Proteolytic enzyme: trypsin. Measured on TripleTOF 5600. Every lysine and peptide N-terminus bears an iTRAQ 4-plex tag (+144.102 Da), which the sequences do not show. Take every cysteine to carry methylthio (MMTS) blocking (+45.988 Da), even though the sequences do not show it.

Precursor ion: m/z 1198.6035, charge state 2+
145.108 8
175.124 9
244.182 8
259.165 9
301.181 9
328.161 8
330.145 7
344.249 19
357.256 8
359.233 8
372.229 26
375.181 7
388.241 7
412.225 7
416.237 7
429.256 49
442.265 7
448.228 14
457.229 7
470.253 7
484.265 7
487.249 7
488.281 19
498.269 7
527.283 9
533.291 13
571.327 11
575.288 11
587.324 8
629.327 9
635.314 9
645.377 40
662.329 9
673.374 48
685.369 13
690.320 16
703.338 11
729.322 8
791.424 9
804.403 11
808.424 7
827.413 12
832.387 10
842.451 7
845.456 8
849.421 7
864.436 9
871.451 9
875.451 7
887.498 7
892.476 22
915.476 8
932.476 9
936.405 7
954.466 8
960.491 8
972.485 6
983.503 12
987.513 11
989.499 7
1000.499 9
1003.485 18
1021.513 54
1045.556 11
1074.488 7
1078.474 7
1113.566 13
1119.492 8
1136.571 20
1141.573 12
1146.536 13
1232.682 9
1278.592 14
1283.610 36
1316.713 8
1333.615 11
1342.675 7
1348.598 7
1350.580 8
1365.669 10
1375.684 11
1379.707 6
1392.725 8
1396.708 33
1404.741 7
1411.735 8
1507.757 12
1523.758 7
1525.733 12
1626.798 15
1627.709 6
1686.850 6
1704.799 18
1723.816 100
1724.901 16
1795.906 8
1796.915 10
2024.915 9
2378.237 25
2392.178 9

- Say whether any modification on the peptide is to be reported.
  No, none.

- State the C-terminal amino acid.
  It is arginine (R).

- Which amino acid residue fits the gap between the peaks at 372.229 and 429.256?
  The distance between the peaks is 57.027, which fits the residue mass of glycine (G), 57.021.

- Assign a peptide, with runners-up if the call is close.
  VGAGPFPTELFDETGVFLAER
Probability correct: 0.99
Next best: none in contention

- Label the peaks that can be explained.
  1723.82: y15
1021.51: y9
429.26: b4
673.37: b6
645.38: a6
1283.61: y11
1396.71: y12
372.23: b3
892.48: y8
1136.57: y10
488.28: y4
1626.80: y14
1525.73: y13
1507.76: y13-H2O
1375.68: b12
791.42: y7
1000.50: b9
244.18: b1
145.11: cleaved tag
875.45: y8-NH3
1379.71: y12-NH3